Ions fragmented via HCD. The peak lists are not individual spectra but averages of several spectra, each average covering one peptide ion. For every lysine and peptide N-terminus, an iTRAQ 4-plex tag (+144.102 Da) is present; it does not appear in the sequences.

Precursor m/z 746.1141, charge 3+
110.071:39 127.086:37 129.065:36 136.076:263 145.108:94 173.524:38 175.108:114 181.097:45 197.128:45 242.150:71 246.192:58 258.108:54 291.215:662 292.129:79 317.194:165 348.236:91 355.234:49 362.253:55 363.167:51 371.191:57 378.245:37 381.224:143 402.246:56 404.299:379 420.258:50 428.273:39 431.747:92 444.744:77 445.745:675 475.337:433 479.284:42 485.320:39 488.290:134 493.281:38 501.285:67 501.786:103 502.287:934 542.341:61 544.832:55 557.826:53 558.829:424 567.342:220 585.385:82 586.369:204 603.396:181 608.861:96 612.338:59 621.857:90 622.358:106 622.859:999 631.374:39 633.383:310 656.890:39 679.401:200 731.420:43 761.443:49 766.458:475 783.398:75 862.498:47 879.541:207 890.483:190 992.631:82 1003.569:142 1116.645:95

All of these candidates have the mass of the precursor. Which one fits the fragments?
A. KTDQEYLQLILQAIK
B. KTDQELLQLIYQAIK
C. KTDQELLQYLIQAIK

Choice B (KTDQELLQLIYQAIK). Matched ions (b and y): 10 for A, 19 for B and 16 for C.

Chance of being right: 0.99
Annotated peaks: y1 +K at 291.215; y2 +I at 404.299; y3 +A at 475.337; y4 +Q at 603.396; y5 +Y at 766.458; y6 +I at 879.541; y7 +L at 992.631; b3 +KTD at 633.383; b3++ at 317.194; b4 +Q at 761.443; b4++ at 381.224; b5 +E at 890.483; b5++ at 445.745; b6 +L at 1003.569; b6++ at 502.287; b7 +L at 1116.645; b7++ at 558.829; b8++ +Q at 622.859; b9++ +L at 679.401; y4-H2O at 585.385; y4-NH3 at 586.369; b6-H2O++ at 493.281; a5 at 862.498; internal LQ at 242.150; internal QE at 258.108; internal YQ at 292.129; internal LLQ at 355.234; internal YQA at 363.167; internal QEL at 371.191; imm Y at 136.076; intact tag at 145.108